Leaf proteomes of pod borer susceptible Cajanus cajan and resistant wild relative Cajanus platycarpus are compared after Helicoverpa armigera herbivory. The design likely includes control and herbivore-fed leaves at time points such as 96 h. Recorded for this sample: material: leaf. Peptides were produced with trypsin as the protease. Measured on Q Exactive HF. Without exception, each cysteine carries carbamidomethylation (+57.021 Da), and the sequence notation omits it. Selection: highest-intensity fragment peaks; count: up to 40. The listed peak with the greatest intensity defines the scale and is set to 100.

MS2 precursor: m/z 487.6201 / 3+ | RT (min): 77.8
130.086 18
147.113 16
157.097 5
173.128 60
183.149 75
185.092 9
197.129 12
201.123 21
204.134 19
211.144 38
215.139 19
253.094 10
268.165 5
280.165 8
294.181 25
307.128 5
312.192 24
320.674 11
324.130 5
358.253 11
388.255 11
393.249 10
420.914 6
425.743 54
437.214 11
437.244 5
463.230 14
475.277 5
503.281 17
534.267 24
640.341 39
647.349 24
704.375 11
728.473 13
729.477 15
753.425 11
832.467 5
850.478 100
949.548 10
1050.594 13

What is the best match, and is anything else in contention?
LSPLTVPLHDALGK - firm

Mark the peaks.
| m/z | ion |
|---|---|
| 130.086 | y(1)-NH3 |
| 147.113 | y(1) |
| 157.097 | SP-CO internal |
| 173.128 | a(2) |
| 183.149 | PL-CO internal |
| 185.092 | SP internal |
| 197.129 | VP internal |
| 201.123 | b(2) |
| 204.134 | y(2) |
| 211.144 | PL internal |
| 215.139 | LT internal |
| 253.094 | HD internal |
| 280.165 | b(3)-H2O |
| 294.181 | PLT-H2O internal |
| 312.192 | PLT internal |
| 320.674 | y(6)²⁺ |
| 324.130 | HDA internal |
| 388.255 | y(4) |
| 393.249 | b(4)-H2O |
| 420.914 | y(12)³⁺ |
| 425.743 | y(8)²⁺ |
| 437.214 | LHDA internal |
| 463.230 | PLHD internal |
| 475.277 | y(9)²⁺ |
| 503.281 | y(5) |
| 534.267 | PLHDA internal |
| 640.341 | y(6) |
| 647.349 | PLHDAL internal |
| 753.425 | y(7) |
| 832.467 | y(8)-H2O |
| 850.478 | y(8) |
| 949.548 | y(9) |
| 1050.594 | y(10) |